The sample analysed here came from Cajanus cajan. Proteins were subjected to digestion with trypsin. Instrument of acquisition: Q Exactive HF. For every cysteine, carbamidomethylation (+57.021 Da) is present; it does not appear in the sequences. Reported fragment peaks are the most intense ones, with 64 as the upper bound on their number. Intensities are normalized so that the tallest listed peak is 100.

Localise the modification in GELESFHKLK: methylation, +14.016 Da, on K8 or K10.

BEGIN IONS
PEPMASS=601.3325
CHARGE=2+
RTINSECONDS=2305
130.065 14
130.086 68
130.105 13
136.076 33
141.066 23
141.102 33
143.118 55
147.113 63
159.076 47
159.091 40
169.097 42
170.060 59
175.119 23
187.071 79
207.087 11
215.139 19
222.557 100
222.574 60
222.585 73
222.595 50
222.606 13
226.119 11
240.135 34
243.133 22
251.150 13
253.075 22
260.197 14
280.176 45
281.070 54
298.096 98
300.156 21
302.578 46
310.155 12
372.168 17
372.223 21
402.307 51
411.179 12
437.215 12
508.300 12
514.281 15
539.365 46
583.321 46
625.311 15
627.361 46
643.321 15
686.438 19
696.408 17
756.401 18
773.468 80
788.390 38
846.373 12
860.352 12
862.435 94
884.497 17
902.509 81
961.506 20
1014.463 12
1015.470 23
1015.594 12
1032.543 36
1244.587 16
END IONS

Localized to K8: GELESFHK[Methyl]LK. The modification must be on K8, not on K10, to fit y1 at 147.113 and y2 at 260.197.

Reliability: probable, 90%
Marked peaks: 130.086 y1-NH3; 147.113 y1; 159.076 a2; 187.071 b2; 260.197 y2; 300.156 b3; 372.168 int SFH; 402.307 y3; 508.300 y8^2+; 514.281 int SFHK[Methyl]; 539.365 y4; 686.438 y5; 773.468 y6; 884.497 y7-H2O; 902.509 y7; 1015.594 y8